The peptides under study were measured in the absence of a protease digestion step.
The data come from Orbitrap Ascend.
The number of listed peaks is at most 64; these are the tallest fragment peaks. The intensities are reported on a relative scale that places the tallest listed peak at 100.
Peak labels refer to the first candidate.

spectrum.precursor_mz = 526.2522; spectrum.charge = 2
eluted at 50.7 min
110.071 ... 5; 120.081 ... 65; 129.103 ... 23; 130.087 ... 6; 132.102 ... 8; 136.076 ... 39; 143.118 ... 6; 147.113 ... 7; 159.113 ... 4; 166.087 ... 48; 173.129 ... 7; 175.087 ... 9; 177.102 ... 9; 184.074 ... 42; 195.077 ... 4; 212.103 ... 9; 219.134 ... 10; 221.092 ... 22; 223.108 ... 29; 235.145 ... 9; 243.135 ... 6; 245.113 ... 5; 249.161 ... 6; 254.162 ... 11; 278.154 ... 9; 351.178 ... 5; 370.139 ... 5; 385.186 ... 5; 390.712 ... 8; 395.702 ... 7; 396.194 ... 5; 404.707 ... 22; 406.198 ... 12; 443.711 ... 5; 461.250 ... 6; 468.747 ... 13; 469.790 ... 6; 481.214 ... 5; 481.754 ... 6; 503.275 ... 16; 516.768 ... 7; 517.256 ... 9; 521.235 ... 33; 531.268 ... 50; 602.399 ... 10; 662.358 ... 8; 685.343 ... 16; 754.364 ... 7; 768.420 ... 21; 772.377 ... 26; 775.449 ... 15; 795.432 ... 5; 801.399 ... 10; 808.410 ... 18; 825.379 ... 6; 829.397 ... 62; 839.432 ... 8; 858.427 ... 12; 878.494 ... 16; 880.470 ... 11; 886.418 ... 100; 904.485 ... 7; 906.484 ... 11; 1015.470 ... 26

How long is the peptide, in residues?
The peptide has 10 residues.

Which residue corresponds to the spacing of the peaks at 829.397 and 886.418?
The gap equals 57.021 and corresponds to glycine (G), which has a residue mass of 57.021.

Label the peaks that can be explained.
166.087  y1
223.108  y2
521.235  y6
254.162  b2
531.268  b4
685.343  b6
772.377  b7
829.397  b8
886.418  b9
443.711  b9++
351.178  b3-NH3
754.364  b7-H2O
406.198  b8-H2O++
503.275  a4
801.399  a8
858.427  a9
212.103  internal PN
120.081  immonium F
136.076  immonium Y

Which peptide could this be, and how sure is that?
RPNYPGSGGF
Assignment confidence: confident

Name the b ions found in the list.
b2, b4, b6, b7, b8 and b9.